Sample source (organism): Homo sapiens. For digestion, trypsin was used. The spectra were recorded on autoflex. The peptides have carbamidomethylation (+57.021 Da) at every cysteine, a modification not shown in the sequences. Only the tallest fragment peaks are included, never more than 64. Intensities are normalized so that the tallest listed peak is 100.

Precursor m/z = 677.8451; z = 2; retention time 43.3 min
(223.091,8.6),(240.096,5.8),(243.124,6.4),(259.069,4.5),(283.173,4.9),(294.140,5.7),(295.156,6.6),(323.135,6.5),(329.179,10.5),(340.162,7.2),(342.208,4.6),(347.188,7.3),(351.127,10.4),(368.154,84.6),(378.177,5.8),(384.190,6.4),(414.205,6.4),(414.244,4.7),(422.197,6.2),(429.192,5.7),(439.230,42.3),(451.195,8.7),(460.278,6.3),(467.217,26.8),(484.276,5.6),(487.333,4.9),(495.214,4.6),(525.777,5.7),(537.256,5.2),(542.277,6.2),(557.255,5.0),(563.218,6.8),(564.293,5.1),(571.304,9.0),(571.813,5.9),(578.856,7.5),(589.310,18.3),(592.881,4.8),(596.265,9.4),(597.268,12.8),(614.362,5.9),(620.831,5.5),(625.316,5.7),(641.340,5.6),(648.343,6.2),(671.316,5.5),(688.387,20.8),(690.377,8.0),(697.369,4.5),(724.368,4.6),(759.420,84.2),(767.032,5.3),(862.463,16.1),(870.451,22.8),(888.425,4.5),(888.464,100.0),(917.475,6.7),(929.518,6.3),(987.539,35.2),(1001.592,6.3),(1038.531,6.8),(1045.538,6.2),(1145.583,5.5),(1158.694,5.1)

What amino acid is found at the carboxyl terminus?
K, lysine.

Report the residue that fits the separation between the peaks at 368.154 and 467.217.
The gap comes to 99.063. The residue that fits is valine (V), residue mass 99.068.

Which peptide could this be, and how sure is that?
(pyro)-QQQVEAVELEAK
Conf.: 99%

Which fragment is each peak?
347.188 -> y3, 460.278 -> y4, 589.310 -> y5, 688.387 -> y6, 759.420 -> y7, 888.464 -> y8, 987.539 -> y9, 240.096 -> b2, 368.154 -> b3, 467.217 -> b4, 596.265 -> b5, 329.179 -> y3-H2O, 571.304 -> y5-H2O, 870.451 -> y8-H2O, 351.127 -> b3-NH3, 340.162 -> a3, 439.230 -> a4

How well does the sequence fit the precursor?
Since the calculated m/z is 677.8461, the error works out to -1.4 ppm.